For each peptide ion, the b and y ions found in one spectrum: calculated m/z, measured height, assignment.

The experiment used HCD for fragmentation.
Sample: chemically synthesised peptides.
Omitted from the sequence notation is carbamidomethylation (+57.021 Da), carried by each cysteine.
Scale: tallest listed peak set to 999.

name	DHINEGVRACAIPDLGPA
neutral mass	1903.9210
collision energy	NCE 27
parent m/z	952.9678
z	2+
(187.108,420) = y2
(244.129,180) = y3
(253.093,220) = b2
(357.213,80) = y4
(366.177,140) = b3
(569.293,999) = y6
(576.764,40) = b10(2+)
(609.263,50) = b5
(612.283,170) = b11(2+)
(666.284,20) = b6
(668.825,360) = b12(2+)
(682.377,50) = y7
(717.351,30) = b13(2+)
(753.414,20) = y8
(765.353,40) = b7
(774.865,380) = b14(2+)
(831.407,210) = b15(2+)
(859.918,270) = b16(2+)
(895.454,70) = y17(2+)
(908.444,50) = b17(2+)
(921.454,210) = b8
(992.491,20) = b9
(1140.583,40) = y11
(1152.521,30) = b10
(1223.559,50) = b11
(1296.673,30) = y13
(1336.643,579) = b12
(1548.722,20) = b14

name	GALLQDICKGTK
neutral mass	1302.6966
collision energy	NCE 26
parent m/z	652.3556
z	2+
(242.150,999) = b3
(305.182,111) = y3
(355.234,333) = b4
(475.242,111) = y8(2+)
(531.784,666) = y9(2+)
(588.326,666) = y10(2+)
(593.308,222) = y5
(706.392,222) = y6
(821.419,666) = y7
(949.477,999) = y8
(1062.561,444) = y9

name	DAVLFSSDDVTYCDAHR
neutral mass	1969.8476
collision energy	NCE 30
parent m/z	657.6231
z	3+
(175.119,170) = y1
(187.071,859) = b2
(286.140,879) = b3
(312.178,100) = y2
(383.215,220) = y3
(399.224,120) = b4
(411.172,10) = y6(2+)
(461.695,30) = y7(2+)
(498.242,130) = y4
(511.230,40) = y8(2+)
(546.292,10) = b5
(568.743,40) = y9(2+)
(626.257,70) = y10(2+)
(658.273,380) = y5
(669.773,170) = y11(2+)
(713.289,370) = y12(2+)
(786.823,380) = y13(2+)
(821.336,490) = y6
(843.365,170) = y14(2+)
(892.899,10) = y15(2+)
(922.384,999) = y7
(1021.452,230) = y8
(1136.479,130) = y9
(1251.506,110) = y10
(1338.538,110) = y11
(1425.570,140) = y12